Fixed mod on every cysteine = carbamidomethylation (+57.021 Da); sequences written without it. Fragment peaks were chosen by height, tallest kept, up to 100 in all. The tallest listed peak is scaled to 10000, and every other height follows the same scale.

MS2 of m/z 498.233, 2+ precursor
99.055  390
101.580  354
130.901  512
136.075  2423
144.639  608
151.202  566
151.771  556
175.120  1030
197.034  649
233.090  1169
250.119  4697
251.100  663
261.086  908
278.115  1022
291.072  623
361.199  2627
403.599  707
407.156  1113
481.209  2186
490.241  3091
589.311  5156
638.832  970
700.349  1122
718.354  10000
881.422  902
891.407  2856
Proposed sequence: NYQ[Deamidated]VEWR
Conf.: 0.99
Lower-ranked matches: nothing close
PTMs: deamidation on Q3
Chemical formula: C45H62N12O14
Calculated monoisotopic mass: 994.4508 Da
Share of listed intensity explained: 73%
Bond coverage: 6 of 6
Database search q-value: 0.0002
Protein match: DSBA-like thioredoxin domain protein (FEAC_07910, A0A0D8FYF6)
Residues: 30-36
Protein's organism: Ferrimicrobium acidiphilum
Observed mass: 994.451 Da
Order not shown by the fragments: none
Explained peaks: immonium Y at 136.075; y1 at 175.120; a2 at 250.119; b2-NH3 at 261.086; b2 at 278.115; y2 at 361.199; b3 at 407.156; y3 at 490.241; y4 at 589.311; y5-H2O at 700.349; y5 at 718.354; y6 at 881.422

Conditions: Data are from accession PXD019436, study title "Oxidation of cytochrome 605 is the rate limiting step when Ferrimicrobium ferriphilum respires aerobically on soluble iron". Species of origin: Ferrimicrobium acidiphilum DSM 19497. Protein digestion was performed with trypsin. The spectra come from Orbitrap Fusion, and fragmentation was by HCD.